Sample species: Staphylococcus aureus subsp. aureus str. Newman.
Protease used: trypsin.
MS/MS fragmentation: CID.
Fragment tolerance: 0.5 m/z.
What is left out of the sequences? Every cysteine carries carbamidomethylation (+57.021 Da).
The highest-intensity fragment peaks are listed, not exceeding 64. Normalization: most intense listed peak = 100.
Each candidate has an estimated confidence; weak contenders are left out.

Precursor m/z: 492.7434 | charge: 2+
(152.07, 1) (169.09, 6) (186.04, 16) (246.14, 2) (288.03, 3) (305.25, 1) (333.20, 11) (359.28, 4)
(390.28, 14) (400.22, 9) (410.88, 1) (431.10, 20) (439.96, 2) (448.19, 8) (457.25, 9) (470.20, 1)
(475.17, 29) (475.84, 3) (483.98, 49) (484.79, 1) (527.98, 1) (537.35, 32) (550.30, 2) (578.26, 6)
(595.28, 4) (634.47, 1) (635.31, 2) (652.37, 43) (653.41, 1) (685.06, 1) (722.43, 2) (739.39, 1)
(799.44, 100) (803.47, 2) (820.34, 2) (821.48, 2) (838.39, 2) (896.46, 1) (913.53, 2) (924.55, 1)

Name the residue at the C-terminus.
K = lysine.

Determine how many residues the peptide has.
9 residues long.

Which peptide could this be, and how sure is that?
ANFDFGSVK (prob. 99%)

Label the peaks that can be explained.
y4 (390.28), y5 (537.35), y6 (652.37), y7 (799.44), y7(2+) (400.22), y8(2+) (457.25), b2 (186.04), b4 (448.19), b5 (595.28), b8 (838.39), b2-17 (169.09), b4-17 (431.10), b5-17 (578.26), b7-17 (722.43), b8-18 (820.34), a3 (305.25), b3 or y3 (333.20), precursor-18(2+) (483.98), y6 M+1 (653.41)

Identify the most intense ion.
Identity of m/z 799.44: y7 - the last 7 residues (FDFGSVK), charge 1+.

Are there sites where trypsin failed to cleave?
Zero missed sites.

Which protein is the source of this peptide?
UPF0173 metal-dependent hydrolase NWMN_1601 (NWMN_1601, A6QHP1), residues 96 to 104.

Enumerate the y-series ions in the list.
y4, y5, y6, y7 and y8.